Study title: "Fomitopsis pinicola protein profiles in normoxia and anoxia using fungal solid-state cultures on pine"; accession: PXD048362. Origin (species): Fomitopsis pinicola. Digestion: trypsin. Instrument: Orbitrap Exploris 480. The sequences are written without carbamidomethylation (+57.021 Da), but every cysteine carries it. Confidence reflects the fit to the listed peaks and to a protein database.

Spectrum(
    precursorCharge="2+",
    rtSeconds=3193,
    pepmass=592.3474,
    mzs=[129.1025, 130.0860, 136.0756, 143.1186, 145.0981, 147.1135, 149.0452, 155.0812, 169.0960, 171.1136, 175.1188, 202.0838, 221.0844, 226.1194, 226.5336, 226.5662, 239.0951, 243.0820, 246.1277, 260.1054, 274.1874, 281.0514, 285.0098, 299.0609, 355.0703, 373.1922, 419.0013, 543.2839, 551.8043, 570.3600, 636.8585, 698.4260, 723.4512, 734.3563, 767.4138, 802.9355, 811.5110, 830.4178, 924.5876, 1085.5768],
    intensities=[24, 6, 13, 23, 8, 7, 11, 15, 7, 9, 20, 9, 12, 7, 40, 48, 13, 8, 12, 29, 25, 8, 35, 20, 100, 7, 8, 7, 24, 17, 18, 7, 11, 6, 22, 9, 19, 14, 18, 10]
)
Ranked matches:
* VCILQGPVAVK (confidence 99%)
Mods: only the fixed ones | Elemental formula: C53H94N14O14S | Precursor error: +0.7 ppm | Share of listed intensity explained: 19% | Bonds covered: 5 of 10 | Observed mass: 1182.680 Da
Fragment assignments: {"129.1025": "y1-H2O", "130.0860": "y1-NH3", "147.1135": "y1", "260.1054": "b2", "373.1922": "b3", "570.3600": "y6", "698.4260": "y7", "811.5110": "y8", "924.5876": "y9"}